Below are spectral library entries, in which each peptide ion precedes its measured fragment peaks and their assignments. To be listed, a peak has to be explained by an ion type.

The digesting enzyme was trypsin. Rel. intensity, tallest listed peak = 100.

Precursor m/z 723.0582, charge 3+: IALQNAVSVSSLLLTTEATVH
409.220  15 (y4-H2O)
427.220  38 (y8-H2O^2)
556.271  32 (y5)
594.329  37 (b6-NH3)
611.344  24 (b6)
657.308  41 (y6)
710.412  54 (b7)
740.356  21 (y7-H2O)
758.362  100 (y7)
779.439  73 (b8-H2O)
797.452  23 (b8)
853.440  26 (y8-H2O)
871.441  90 (y8)
871.476  31 (y17^2)
878.509  36 (b9-H2O)
896.527  15 (b9)
966.531  23 (b10-NH3)
983.551  13 (b10)
984.536  15 (y9)
1052.573  24 (b11-H2O)
1053.559  22 (b11-NH3)
1070.577  12 (b11)
1165.651  46 (b12-H2O)
1183.677  14 (b12)
1296.759  14 (b13)
Confidence in the match: 99%

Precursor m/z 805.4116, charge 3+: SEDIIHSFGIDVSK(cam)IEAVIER
217.076  30 (b2)
445.197  26 (b4)
516.310  29 (y4)
587.342  30 (y5)
657.317  26 (b12^2)
695.334  27 (b6)
716.389  100 (y6)
782.367  34 (b7)
829.471  32 (y7)
928.997  35 (y16^2)
1014.590  37 (y8)
1101.600  42 (y9)
1200.686  30 (y10)
1214.540  38 (b11)
1315.704  27 (y11)
Confidence in the match: 90%